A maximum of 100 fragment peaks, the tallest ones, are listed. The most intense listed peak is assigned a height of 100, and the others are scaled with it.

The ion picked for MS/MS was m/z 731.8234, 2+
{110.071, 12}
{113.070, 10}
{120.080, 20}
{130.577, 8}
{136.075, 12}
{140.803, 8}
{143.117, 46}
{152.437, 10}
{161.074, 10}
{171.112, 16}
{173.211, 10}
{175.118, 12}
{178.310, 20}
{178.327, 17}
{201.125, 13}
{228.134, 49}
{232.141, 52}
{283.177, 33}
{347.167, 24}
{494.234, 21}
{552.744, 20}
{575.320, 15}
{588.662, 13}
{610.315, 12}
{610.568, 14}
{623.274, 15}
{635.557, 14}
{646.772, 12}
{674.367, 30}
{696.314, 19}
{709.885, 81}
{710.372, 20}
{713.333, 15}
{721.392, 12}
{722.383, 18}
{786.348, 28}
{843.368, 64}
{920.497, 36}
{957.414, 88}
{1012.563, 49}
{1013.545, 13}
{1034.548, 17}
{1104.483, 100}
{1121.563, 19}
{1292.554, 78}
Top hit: AVGMFNGYEFN[+0.9840]GR
Match confidence: very strong
PTMs: deamidation on N11
Calculated mass: 1461.6347 Da
Error: -1.7 ppm
Matched intensity: 56%
Bond coverage: 12 of 12
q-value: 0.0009
Residues whose order the peaks leave open: none
Peak identities:
1104.483	y9
957.414	y8
1292.554	y11
843.368	y7
232.141	y2
228.134	b3
143.117	a2
786.348	y6
347.167	y3
494.234	y4
120.080	imm(F)
552.744	y9^2
696.314	y12^2
171.112	b2
623.274	y5
175.118	y1
136.075	imm(Y)
646.772	y11^2

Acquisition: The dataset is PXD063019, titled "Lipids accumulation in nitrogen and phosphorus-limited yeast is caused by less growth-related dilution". The study covers Yarrowia lipolytica and Rhodotorula toruloides. Sample conditions: strain: IFO0880; material: cells; method: label-free data-dependent acquisition, Orbitrap Fusion Lumos. Digestion enzyme: trypsin. Which fragmentation method? HCD.